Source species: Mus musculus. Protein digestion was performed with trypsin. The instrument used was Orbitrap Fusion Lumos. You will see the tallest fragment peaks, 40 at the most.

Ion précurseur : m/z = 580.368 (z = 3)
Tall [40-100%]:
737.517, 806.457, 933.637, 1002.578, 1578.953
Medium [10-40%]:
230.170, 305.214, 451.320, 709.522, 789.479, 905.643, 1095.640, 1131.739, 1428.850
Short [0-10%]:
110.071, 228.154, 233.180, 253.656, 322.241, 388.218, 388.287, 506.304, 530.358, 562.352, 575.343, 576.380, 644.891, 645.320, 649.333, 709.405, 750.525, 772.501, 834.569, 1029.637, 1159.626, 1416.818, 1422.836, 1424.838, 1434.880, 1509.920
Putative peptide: [TMTpro]-K[TMTpro]PVPEEK[TMTpro] [99%]
Elemental formula: C61[13C]21H138N12[15N]6O21 | Source protein: Titin (Ttn, A2ASS6) | Precursor neutral mass: 1738.082 Da | Order not fixed by the main ion series: none
Peaks accounted for: 806.457 y(4) | 737.517 b(1) | 1002.578 y(6) | 933.637 b(3) | 905.643 a(3) | 451.320 y(1) | 305.214 cleaved tag | 709.522 a(1) | 834.569 b(2) | 709.405 y(3) | 644.891 b(6)++ | 562.352 y(2)-H2O